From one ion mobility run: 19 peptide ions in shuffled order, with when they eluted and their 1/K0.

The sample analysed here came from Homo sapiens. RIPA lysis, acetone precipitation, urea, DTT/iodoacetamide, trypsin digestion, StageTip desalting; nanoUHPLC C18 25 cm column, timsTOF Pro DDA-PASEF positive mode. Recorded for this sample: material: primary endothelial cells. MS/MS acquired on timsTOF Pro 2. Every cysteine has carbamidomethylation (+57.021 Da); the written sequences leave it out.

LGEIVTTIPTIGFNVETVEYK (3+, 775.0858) RT 59.7 min; 1/K0 = 0.927
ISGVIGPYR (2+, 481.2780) RT 22.6 min; 1/K0 = 0.845
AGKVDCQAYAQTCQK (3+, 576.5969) RT 8.2 min; 1/K0 = 0.799
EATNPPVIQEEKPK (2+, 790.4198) RT 13.5 min; 1/K0 = 1.046
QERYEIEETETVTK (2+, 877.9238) RT 16.5 min; 1/K0 = 1.091
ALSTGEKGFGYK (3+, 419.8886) RT 14.6 min; 1/K0 = 0.776
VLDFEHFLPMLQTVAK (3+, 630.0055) RT 61.4 min; 1/K0 = 0.843
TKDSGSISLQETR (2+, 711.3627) RT 11.8 min; 1/K0 = 0.982
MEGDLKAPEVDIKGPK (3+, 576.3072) RT 24.6 min; 1/K0 = 0.867
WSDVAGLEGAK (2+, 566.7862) RT 23.9 min; 1/K0 = 0.868
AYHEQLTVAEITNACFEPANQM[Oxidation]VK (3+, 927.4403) RT 41.2 min; 1/K0 = 1.007
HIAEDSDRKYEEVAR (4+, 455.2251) RT 9.1 min; 1/K0 = 0.800
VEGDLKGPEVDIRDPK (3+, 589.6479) RT 20.5 min; 1/K0 = 0.851
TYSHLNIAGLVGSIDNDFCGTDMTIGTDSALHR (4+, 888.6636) RT 58.6 min; 1/K0 = 1.008
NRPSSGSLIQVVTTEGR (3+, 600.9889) RT 31.2 min; 1/K0 = 0.815
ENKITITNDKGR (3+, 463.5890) RT 8.2 min; 1/K0 = 0.796
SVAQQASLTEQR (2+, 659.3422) RT 12.0 min; 1/K0 = 0.929
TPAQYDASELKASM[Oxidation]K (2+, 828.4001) RT 13.4 min; 1/K0 = 1.114
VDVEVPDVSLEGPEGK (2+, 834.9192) RT 40.9 min; 1/K0 = 1.037